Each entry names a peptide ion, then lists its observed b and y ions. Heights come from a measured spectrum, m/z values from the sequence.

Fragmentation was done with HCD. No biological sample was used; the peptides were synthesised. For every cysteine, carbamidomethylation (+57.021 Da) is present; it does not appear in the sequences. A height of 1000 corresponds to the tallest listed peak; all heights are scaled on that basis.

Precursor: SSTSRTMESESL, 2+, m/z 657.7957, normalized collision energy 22
#1 132.102 | 114 y1
#2 219.134 | 704 y2
#3 435.209 | 136 y4
#4 548.732 | 305 b10++
#5 592.248 | 1000 b11++
#6 751.340 | 213 b7
#7 796.339 | 89 y7
#8 880.383 | 345 b8
#9 967.415 | 323 b9
#10 1096.458 | 812 b10
#11 1183.490 | 362 b11

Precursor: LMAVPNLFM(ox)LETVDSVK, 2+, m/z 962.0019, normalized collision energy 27
#1 245.132 | 226 b2
#2 316.169 | 614 b3
#3 415.237 | 100 b4
#4 648.356 | 80 y6
#5 754.887 | 933 y13++
#6 777.399 | 97 y7
#7 804.421 | 65 y14++
#8 890.483 | 95 y8
#9 1037.518 | 69 y9
#10 1184.587 | 109 y10
#11 1508.766 | 1000 y13

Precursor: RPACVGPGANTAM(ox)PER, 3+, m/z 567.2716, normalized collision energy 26
#1 175.119 | 84 y1
#2 201.111 | 22 y3++
#3 243.118 | 49 b4++
#4 254.161 | 45 b2
#5 274.628 | 45 y4++
#6 292.652 | 45 b5++
#7 310.147 | 50 y5++
#8 321.163 | 207 b6++
#9 325.198 | 39 b3
#10 360.671 | 89 y6++
#11 369.689 | 131 b7++
#12 398.200 | 393 b8++
#13 401.214 | 604 y3
#14 417.692 | 69 y7++
#15 433.719 | 329 b9++
#16 481.722 | 20 y9++
#17 485.229 | 215 b4
#18 490.740 | 196 b10++
#19 530.248 | 397 y10++
#20 541.264 | 475 b11++
#21 548.250 | 503 y4
#22 558.759 | 151 y11++
#23 576.783 | 130 b12++
#24 584.297 | 325 b5
#25 619.287 | 674 y5
#26 641.319 | 1000 b6
#27 720.334 | 400 y6
#28 795.393 | 355 b8
#29 834.377 | 438 y7
#30 866.430 | 428 b9
#31 905.415 | 85 y8
#32 962.436 | 117 y9
#33 980.473 | 213 b10
#34 1059.489 | 53 y10
#35 1081.521 | 51 b11
#36 1152.558 | 35 b12

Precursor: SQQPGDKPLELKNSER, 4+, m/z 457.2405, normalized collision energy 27
#1 175.119 | 34 y1
#2 216.098 | 266 b2
#3 253.122 | 8 y4++
#4 304.162 | 6 y2
#5 317.169 | 39 y5++
#6 344.156 | 61 b3
#7 362.536 | 60 y9+++
#8 373.711 | 185 y6++
#9 391.194 | 49 y3
#10 405.235 | 18 y10+++
#11 438.233 | 21 y7++
#12 443.577 | 8 y11+++
#13 462.584 | 53 y12+++
#14 494.775 | 32 y8++
#15 494.935 | 1000 y13+++
#16 505.237 | 280 y4
#17 537.621 | 28 y14+++
#18 540.770 | 4 b10++
#19 543.301 | 226 y9++
#20 580.308 | 11 y15+++
#21 607.349 | 68 y10++
#22 633.331 | 78 y5
#23 664.862 | 21 y11++
#24 693.373 | 102 y12++
#25 741.899 | 118 y13++
#26 746.416 | 37 y6
#27 875.458 | 23 y7
#28 988.542 | 5 y8
#29 1080.532 | 3 b10
#30 1085.595 | 15 y9

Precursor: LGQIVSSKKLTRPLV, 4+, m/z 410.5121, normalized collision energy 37
#1 118.086 | 72 y1
#2 171.113 | 179 b2
#3 231.170 | 36 y2
#4 299.171 | 786 b3
#5 328.223 | 141 y3
#6 412.255 | 78 b4
#7 413.779 | 102 y7++
#8 477.827 | 127 y8++
#9 484.324 | 124 y4
#10 521.343 | 137 y9++
#11 564.859 | 496 y10++
#12 585.372 | 552 y5
#13 614.393 | 253 y11++
#14 670.935 | 115 y12++
#15 698.456 | 1000 y6
#16 826.551 | 791 y7
#17 954.646 | 107 y8
#18 1041.678 | 62 y9
#19 1128.710 | 139 y10
#20 1227.778 | 12 y11

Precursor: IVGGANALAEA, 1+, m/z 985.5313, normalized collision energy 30
#1 213.160 | 96 b2
#2 398.240 | 205 b5
#3 512.283 | 165 b6
#4 583.320 | 1000 b7
#5 696.404 | 214 b8
#6 767.441 | 105 b9
#7 896.484 | 266 b10

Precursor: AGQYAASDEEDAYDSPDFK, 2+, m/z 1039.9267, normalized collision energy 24
#1 129.066 | 107 b2
#2 147.113 | 87 y1
#3 257.124 | 878 b3
#4 294.181 | 284 y2
#5 409.208 | 61 y3
#6 420.188 | 450 b4
#7 491.225 | 717 b5
#8 506.261 | 688 y4
#9 562.262 | 526 b6
#10 593.293 | 694 y5
#11 649.294 | 165 b7
#12 708.320 | 400 y6
#13 764.321 | 115 b8
#14 871.383 | 310 y7
#15 893.364 | 108 b9
#16 911.868 | 186 y16++
#17 942.420 | 270 y8
#18 975.897 | 80 y17++
#19 1004.408 | 72 y18++
#20 1022.406 | 250 b10
#21 1057.447 | 288 y9
#22 1137.433 | 81 b11
#23 1186.490 | 301 y10
#24 1208.470 | 117 b12
#25 1315.532 | 247 y11
#26 1371.534 | 59 b13
#27 1430.559 | 467 y12
#28 1486.560 | 105 b14
#29 1517.591 | 1000 y13
#30 1573.593 | 68 b15
#31 1588.629 | 959 y14
#32 1659.666 | 431 y15

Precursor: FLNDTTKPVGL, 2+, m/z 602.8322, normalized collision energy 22
#1 132.102 | 50 y1
#2 189.123 | 184 y2
#3 261.160 | 460 b2
#4 288.192 | 15 y3
#5 375.203 | 113 b3
#6 385.245 | 250 y4
#7 459.240 | 14 b8++
#8 472.756 | 112 y9++
#9 490.230 | 109 b4
#10 508.774 | 57 b9++
#11 513.340 | 85 y5
#12 529.298 | 93 y10++
#13 537.285 | 86 b10++
#14 591.277 | 87 b5
#15 614.387 | 182 y6
#16 692.325 | 62 b6
#17 715.435 | 197 y7
#18 820.420 | 120 b7
#19 830.462 | 237 y8
#20 917.473 | 15 b8
#21 944.505 | 1000 y9
#22 1016.541 | 194 b9
#23 1057.589 | 42 y10
#24 1073.563 | 43 b10